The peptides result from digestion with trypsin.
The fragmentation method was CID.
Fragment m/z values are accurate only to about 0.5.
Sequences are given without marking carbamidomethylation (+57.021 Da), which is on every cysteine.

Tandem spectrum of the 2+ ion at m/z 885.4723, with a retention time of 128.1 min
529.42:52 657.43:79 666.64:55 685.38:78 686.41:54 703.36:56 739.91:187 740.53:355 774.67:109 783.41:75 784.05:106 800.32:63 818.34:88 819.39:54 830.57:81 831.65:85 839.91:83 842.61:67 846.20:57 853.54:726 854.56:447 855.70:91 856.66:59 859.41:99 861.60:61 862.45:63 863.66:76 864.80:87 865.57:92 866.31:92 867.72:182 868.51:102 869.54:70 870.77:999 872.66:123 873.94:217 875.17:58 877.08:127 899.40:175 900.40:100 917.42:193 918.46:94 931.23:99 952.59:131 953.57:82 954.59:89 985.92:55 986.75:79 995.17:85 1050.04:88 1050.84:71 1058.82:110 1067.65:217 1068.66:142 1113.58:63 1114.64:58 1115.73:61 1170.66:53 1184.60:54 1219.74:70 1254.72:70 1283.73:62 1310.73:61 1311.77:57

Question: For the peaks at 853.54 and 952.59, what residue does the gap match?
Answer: The gap amounts to 99.05; the matching residue is valine (V) at residue mass 99.07.

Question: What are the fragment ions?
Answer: 529.42 = y(4) | 657.43 = y(6) | 685.38 = b(7)-H2O | 703.36 = b(7) | 739.91 = y(14)++ | 783.41 = y(15)++ | 800.32 = b(8)-H2O | 818.34 = b(8) | 819.39 = b(8) M+1 | 853.54 = y(8) | 854.56 = y(8) M+1 | 899.40 = b(9)-H2O | 900.40 = b(9)-H2O M+1 | 917.42 = b(9) | 918.46 = b(9) M+1 | 952.59 = y(9) | 953.57 = y(9) M+1 | 1067.65 = y(10) | 1068.66 = y(10) M+1 | 1113.58 = b(11) | 1170.66 = b(12) | 1310.73 = y(12) | 1311.77 = y(12) M+1

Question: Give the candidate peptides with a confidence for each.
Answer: FGSPAGWDVPVGALIQR
Assignment confidence: very high, 99%